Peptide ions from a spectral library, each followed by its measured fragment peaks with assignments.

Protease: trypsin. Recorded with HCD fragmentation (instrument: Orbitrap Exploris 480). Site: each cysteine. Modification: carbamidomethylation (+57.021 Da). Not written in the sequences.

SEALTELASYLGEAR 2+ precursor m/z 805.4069
1) m=104.053 h=0.02
2) m=129.102 h=0.02
3) m=157.134 h=0.05 <int. AL-CO>
4) m=171.077 h=0.03
5) m=171.113 h=0.02 <int. LG>
6) m=175.118 h=0.08 <y1>
7) m=183.149 h=0.02
8) m=185.129 h=0.05 <int. AL>
9) m=189.087 h=0.12 <a2>
10) m=197.127 h=0.02 <int. LT-H2O>
11) m=215.139 h=0.03 <int. LT>
12) m=217.082 h=0.45 <b2>
13) m=231.097 h=0.06 <int. TE>
14) m=246.156 h=0.18 <y2>
15) m=268.166 h=0.05 <int. ALT-H2O>
16) m=270.108 h=0.04 <b3-H2O>
17) m=286.176 h=0.04 <int. ALT>
18) m=288.119 h=1.00 <b3>
19) m=301.182 h=0.03
20) m=314.170 h=0.03 <int. EAL>
21) m=326.170 h=0.02 <int. LTE-H2O>
22) m=344.184 h=0.06 <int. LTE>
23) m=356.183 h=0.03
24) m=371.157 h=0.04
25) m=373.208 h=0.08 <a4>
26) m=375.200 h=0.05 <y3>
27) m=383.191 h=0.04 <b4-H2O>
28) m=389.169 h=0.02
29) m=397.209 h=0.06
30) m=401.202 h=0.13 <b4>
31) m=415.222 h=0.06 <int. EALT>
32) m=432.220 h=0.25 <y4>
33) m=466.225 h=0.06
34) m=474.255 h=0.02 <a5>
35) m=484.239 h=0.09 <b5-H2O>
36) m=500.198 h=0.08
37) m=502.251 h=0.09 <b5>
38) m=528.298 h=0.03
39) m=545.305 h=0.17 <y5>
40) m=586.277 h=0.02
41) m=595.275 h=0.07
42) m=600.320 h=0.05
43) m=613.280 h=0.15 <b6-H2O>
44) m=629.310 h=0.02
45) m=631.291 h=0.11 <b6>
46) m=684.332 h=0.03
47) m=702.332 h=0.02
48) m=708.364 h=0.26 <y6>
49) m=726.368 h=0.07 <b7-H2O>
50) m=744.384 h=0.05 <b7>
51) m=778.388 h=0.02
52) m=795.398 h=0.66 <y7>
53) m=815.411 h=0.03 <b8>
54) m=845.365 h=0.02
55) m=866.435 h=0.91 <y8>
56) m=884.424 h=0.02
57) m=979.520 h=0.54 <y9>
58) m=1039.528 h=0.02
59) m=1090.552 h=0.04 <y10-H2O>
60) m=1108.564 h=0.45 <y10>
61) m=1191.604 h=0.03 <y11-H2O>
62) m=1209.611 h=0.77 <y11>
63) m=1322.696 h=0.13 <y12>
64) m=1393.730 h=0.07 <y13>
Match confidence: confident, 99%

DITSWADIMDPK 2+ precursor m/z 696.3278
1) m=101.071 h=0.03
2) m=120.080 h=0.13
3) m=129.102 h=0.08 <y1-H2O>
4) m=136.075 h=0.04
5) m=141.102 h=0.03
6) m=147.112 h=0.08 <y1>
7) m=159.091 h=0.19 <imm W>
8) m=161.092 h=0.07 <int. TS-CO>
9) m=171.076 h=0.06 <int. TS-H2O>
10) m=173.128 h=0.03
11) m=175.118 h=0.06
12) m=183.114 h=0.03
13) m=185.165 h=0.04
14) m=189.087 h=0.06 <int. TS>
15) m=199.180 h=0.08
16) m=201.123 h=1.00 <a2>
17) m=213.160 h=0.03
18) m=215.138 h=0.04 <int. IT>
19) m=216.098 h=0.06
20) m=226.154 h=0.04 <y2-H2O>
21) m=227.174 h=0.04
22) m=229.118 h=0.45 <b2>
23) m=244.165 h=0.70 <y2>
24) m=260.196 h=0.03
25) m=274.119 h=0.06 <int. SW>
26) m=284.160 h=0.03
27) m=312.154 h=0.12 <b3-H2O>
28) m=330.165 h=0.14 <b3>
29) m=331.123 h=0.13
30) m=357.155 h=0.04
31) m=359.193 h=0.08 <y3>
32) m=381.174 h=0.07
33) m=399.187 h=0.17 <b4-H2O>
34) m=437.179 h=0.04
35) m=444.210 h=0.03
36) m=458.307 h=0.04
37) m=460.178 h=0.03 <int. SWAD>
38) m=478.231 h=0.03
39) m=490.236 h=0.06 <y4>
40) m=515.236 h=0.04
41) m=561.221 h=0.06
42) m=573.267 h=0.04 <y10-H2O++>
43) m=585.273 h=0.04 <b5-H2O>
44) m=586.366 h=0.10
45) m=603.317 h=0.08 <y5>
46) m=642.372 h=0.03
47) m=656.301 h=0.03 <b6-H2O>
48) m=657.405 h=0.20
49) m=674.318 h=0.03 <b6>
50) m=718.343 h=0.17 <y6>
51) m=724.367 h=0.03
52) m=732.299 h=0.09
53) m=770.486 h=0.23
54) m=789.378 h=0.45 <y7>
55) m=819.342 h=0.05
56) m=852.419 h=0.03
57) m=869.550 h=0.07
58) m=920.376 h=0.07
59) m=970.605 h=0.10
60) m=975.457 h=0.29 <y8>
61) m=1041.636 h=0.04
62) m=1062.489 h=0.28 <y9>
63) m=1163.539 h=0.31 <y10>
64) m=1283.724 h=0.04
Match confidence: confident, 99%

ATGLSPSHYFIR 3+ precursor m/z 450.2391
1) m=100.076 h=0.26
2) m=101.071 h=0.15
3) m=110.071 h=0.22 <imm H>
4) m=120.081 h=0.36 <imm F>
5) m=127.086 h=0.13
6) m=129.066 h=0.11
7) m=129.102 h=0.27
8) m=136.076 h=0.54 <imm Y>
9) m=143.118 h=0.21
10) m=145.097 h=0.41 <a2>
11) m=147.113 h=0.14
12) m=157.097 h=0.11
13) m=157.133 h=0.15
14) m=171.113 h=0.24
15) m=173.092 h=0.27 <b2>
16) m=175.119 h=0.48 <y1>
17) m=183.149 h=0.16
18) m=185.128 h=0.11
19) m=199.108 h=0.10
20) m=199.181 h=0.12
21) m=201.123 h=0.40
22) m=209.139 h=0.12
23) m=211.144 h=0.12
24) m=230.130 h=0.15
25) m=231.112 h=0.48
26) m=237.135 h=0.19
27) m=248.138 h=0.12
28) m=259.107 h=0.14
29) m=288.203 h=0.17 <y2>
30) m=294.154 h=0.16
31) m=342.129 h=0.13
32) m=345.225 h=0.11
33) m=392.738 h=0.22
34) m=393.239 h=1.00
35) m=440.718 h=0.51
36) m=458.309 h=0.12
37) m=460.241 h=0.36 <y7++>
38) m=487.301 h=0.13
39) m=503.759 h=0.37 <y8++>
40) m=536.320 h=0.15
41) m=558.363 h=0.15
42) m=564.313 h=0.64
43) m=586.368 h=0.12
44) m=587.289 h=0.45
45) m=588.813 h=0.19 <y10++>
46) m=598.333 h=0.20 <y4>
47) m=621.325 h=0.11
48) m=623.313 h=0.73
49) m=663.382 h=0.20
50) m=670.258 h=0.10
51) m=672.369 h=0.11
52) m=687.414 h=0.22
53) m=688.409 h=0.40
54) m=689.421 h=0.11
55) m=715.407 h=0.25
56) m=736.357 h=0.17
57) m=772.460 h=0.10
58) m=785.469 h=0.37
59) m=786.460 h=0.23
60) m=787.425 h=0.14
61) m=822.426 h=0.14 <y6>
62) m=829.480 h=0.12
63) m=919.475 h=0.35 <y7>
64) m=1006.506 h=0.12 <y8>
Match confidence: confident, 99%

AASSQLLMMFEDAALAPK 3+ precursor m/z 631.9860
1) m=101.071 h=0.10 <imm Q>
2) m=102.055 h=0.13 <imm E>
3) m=104.053 h=0.67 <imm M>
4) m=115.086 h=0.20 <a2>
5) m=120.081 h=1.00 <imm F>
6) m=129.102 h=0.22 <y1-H2O>
7) m=130.086 h=0.11 <y1-NH3>
8) m=136.075 h=0.20
9) m=143.081 h=0.25 <b2>
10) m=143.118 h=0.07
11) m=147.112 h=0.16 <y1>
12) m=169.096 h=0.06 <int. AP>
13) m=175.118 h=0.14
14) m=189.399 h=0.05
15) m=199.181 h=0.10
16) m=200.139 h=0.17
17) m=207.110 h=0.07
18) m=211.144 h=0.08
19) m=214.932 h=0.05
20) m=216.096 h=0.07 <int. SQ>
21) m=226.155 h=0.07 <y2-H2O>
22) m=228.133 h=0.10
23) m=233.162 h=0.06
24) m=244.165 h=0.50 <y2>
25) m=245.131 h=0.08 <int. LM>
26) m=249.121 h=0.13 <int. FE-CO>
27) m=251.122 h=0.09 <int. MF-CO>
28) m=258.108 h=0.05 <int. DAA>
29) m=277.118 h=0.10 <int. FE>
30) m=279.114 h=0.07 <int. MF>
31) m=285.116 h=0.06
32) m=315.201 h=0.23 <y3>
33) m=329.180 h=0.06 <int. SQL>
34) m=371.192 h=0.08 <int. DAAL>
35) m=416.211 h=0.07 <int. SSQL>
36) m=428.282 h=0.12 <y4>
37) m=445.205 h=0.07 <b5>
38) m=489.267 h=0.11
39) m=499.321 h=0.12 <y5>
40) m=540.275 h=0.07 <b6-H2O>
41) m=543.283 h=0.06
42) m=549.796 h=0.10
43) m=558.286 h=0.15 <b6>
44) m=570.358 h=0.16 <y6>
45) m=588.328 h=0.13
46) m=642.344 h=0.12
47) m=671.369 h=0.19 <b7>
48) m=672.362 h=0.08
49) m=685.391 h=0.26 <y7>
50) m=755.426 h=0.15
51) m=784.398 h=0.10 <b8-H2O>
52) m=792.093 h=0.06
53) m=802.413 h=0.15 <b8>
54) m=814.429 h=0.37 <y8>
55) m=854.499 h=0.10
56) m=904.436 h=0.07
57) m=930.485 h=0.11
58) m=933.450 h=0.08 <b9>
59) m=961.495 h=0.39 <y9>
60) m=1004.563 h=0.08
61) m=1043.572 h=0.07
62) m=1092.525 h=0.18 <y10>
63) m=1223.577 h=0.09 <y11>
64) m=1337.656 h=0.07
Match confidence: confident, 99%